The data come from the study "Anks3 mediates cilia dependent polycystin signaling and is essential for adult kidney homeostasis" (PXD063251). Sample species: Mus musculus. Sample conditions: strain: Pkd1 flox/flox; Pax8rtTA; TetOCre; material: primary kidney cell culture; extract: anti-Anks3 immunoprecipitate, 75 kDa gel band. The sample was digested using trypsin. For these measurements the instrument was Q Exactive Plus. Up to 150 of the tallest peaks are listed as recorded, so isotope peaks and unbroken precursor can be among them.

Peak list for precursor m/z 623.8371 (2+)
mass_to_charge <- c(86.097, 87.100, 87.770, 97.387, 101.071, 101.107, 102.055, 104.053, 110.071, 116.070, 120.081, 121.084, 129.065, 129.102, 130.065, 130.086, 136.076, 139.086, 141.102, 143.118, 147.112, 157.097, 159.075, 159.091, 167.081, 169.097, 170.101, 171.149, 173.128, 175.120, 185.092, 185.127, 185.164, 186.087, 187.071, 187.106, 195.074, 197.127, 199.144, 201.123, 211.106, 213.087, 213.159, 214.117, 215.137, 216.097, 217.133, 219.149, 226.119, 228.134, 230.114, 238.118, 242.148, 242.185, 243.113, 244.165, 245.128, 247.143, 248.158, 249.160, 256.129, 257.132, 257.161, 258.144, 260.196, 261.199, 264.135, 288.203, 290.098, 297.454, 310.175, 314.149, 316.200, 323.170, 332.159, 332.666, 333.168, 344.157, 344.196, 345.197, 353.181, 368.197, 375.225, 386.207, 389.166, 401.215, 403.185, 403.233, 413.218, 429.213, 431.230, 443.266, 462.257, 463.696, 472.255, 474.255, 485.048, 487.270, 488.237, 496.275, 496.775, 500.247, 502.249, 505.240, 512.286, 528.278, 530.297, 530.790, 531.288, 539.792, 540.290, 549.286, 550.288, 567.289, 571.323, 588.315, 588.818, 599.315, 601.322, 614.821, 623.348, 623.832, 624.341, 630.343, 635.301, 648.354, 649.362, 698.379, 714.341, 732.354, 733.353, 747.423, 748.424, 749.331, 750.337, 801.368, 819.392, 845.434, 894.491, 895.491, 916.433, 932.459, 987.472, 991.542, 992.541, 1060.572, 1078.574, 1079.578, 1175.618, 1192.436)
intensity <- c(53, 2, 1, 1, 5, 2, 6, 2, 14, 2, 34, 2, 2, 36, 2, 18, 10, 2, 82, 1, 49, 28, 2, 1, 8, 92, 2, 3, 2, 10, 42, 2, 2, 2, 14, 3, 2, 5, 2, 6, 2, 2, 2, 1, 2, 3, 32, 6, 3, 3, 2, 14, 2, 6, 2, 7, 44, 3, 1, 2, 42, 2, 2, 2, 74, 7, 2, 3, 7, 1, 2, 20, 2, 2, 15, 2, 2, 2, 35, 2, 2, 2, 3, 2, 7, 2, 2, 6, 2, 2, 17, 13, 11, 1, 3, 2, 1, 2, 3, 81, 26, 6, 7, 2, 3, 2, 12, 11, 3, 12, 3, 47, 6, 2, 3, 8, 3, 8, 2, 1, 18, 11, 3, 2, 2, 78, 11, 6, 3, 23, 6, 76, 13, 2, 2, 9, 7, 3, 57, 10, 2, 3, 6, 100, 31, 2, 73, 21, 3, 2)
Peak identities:
86.097 immonium L/I
87.100 immonium L/I M+1
101.107 immonium K
120.081 immonium F
121.084 immonium F M+1
129.102 y1-H2O
130.086 y1-NH3
141.102 a2
147.112 y1
157.097 PS-CO internal
167.081 PS-H2O internal
169.097 b2
170.101 b2 M+1
171.149 VV-CO internal
185.092 PS internal
187.106 VS internal
199.144 VV internal
217.133 PF-CO internal
219.149 FV-CO internal
228.134 a3
238.118 b3-H2O
242.185 y2-H2O
245.128 PF internal
247.143 FV internal
256.129 b3
257.132 b3 M+1
260.196 y2
261.199 y2 M+1
290.098 SSD internal
314.149 SPF-H2O internal
332.159 SPF internal
344.196 PFV internal
345.197 PFV internal M+1
353.181 b4
375.225 y3
389.166 VSSD internal
429.213 PSPF internal
431.230 SPFV internal
443.266 PFVV internal
462.257 y4
472.255 a5
487.270 y9-H2O++
496.275 y9++
496.775 y9++ M+1
500.247 b5
528.278 PSPFV internal
530.297 PFVVS internal
530.790 y10-H2O++
531.288 y10-H2O++ M+1
539.792 y10++
540.290 y10++ M+1
549.286 y5
550.288 y5 M+1
571.323 a6
588.315 y11++
588.818 y11++ M+1
599.315 b6
623.832 precursor++
630.343 y6-H2O
648.354 y6
649.362 y6 M+1
698.379 b7
747.423 y7
748.424 y7 M+1
894.491 y8
895.491 y8 M+1
987.472 b10
991.542 y9
992.541 y9 M+1
1060.572 y10-H2O
1078.574 y10
1079.578 y10 M+1
1175.618 y11
Candidate: APSPFVVSSDIK
How sure: 99%
Modified residues: none; Bonds covered: 11 of 11; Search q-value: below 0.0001; Protein match: Twinkle mtDNA helicase (Twnk, Q8CIW5); Measured neutral mass: 1245.660 Da; Residues the ladder does not order: none